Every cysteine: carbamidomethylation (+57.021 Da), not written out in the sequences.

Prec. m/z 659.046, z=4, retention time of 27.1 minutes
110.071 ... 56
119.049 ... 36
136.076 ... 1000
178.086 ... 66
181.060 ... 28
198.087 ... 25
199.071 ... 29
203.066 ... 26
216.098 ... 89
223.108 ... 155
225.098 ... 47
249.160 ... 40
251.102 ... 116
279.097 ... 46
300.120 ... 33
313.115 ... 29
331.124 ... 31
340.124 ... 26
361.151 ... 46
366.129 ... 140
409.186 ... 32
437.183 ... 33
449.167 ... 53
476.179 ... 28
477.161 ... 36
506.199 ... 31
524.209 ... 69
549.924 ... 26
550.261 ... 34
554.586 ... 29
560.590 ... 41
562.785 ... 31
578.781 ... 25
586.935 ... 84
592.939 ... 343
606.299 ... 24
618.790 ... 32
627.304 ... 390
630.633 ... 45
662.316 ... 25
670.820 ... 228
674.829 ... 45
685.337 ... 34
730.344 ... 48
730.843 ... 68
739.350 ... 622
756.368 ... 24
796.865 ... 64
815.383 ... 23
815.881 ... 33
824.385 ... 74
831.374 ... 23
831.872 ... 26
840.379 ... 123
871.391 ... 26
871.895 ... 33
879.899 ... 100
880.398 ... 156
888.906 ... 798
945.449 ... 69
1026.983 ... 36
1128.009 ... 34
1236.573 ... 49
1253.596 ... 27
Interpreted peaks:
578.781	y10^2
1253.596	y11
627.304	y11^2
670.820	y12^2
739.350	y13^2
796.865	y14^2
840.379	y15^2
560.590	y15^3
888.906	y16^2
592.939	y16^3
945.449	y17^2
630.633	y17^3
1026.983	y18^2
1128.009	y20^2
251.102	b2
685.337	y6-NH3
756.368	y7-NH3
1236.573	y11-NH3
618.790	y11-NH3^2
730.344	y13-H2O^2
730.843	y13-NH3^2
831.374	y15-H2O^2
831.872	y15-NH3^2
879.899	y16-H2O^2
880.398	y16-NH3^2
361.151	b3-H2O
449.167	b4-NH3
223.108	a2
198.087	int. SQ-H2O
203.066	int. SD
216.098	int. SQ
225.098	int. HS
279.097	int. DY
300.120	int. PSD
313.115	int. QSD-H2O
331.124	int. QSD
340.124	int. SDH
366.129	int. SDY
524.209	int. PSDHS
110.071	immonium H
136.076	immonium Y
Sequence: YSQSDYLPSDHSPGYYAGGQRRE (confidence 0.99)
Mods: none
Intensity explained: 86%
Neutral mass: 2632.155 Da
Order not shown by the fragments: Y1-S2, S4-D5, G14-E23

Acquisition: Dissociation method: HCD. Source: synthetic peptides.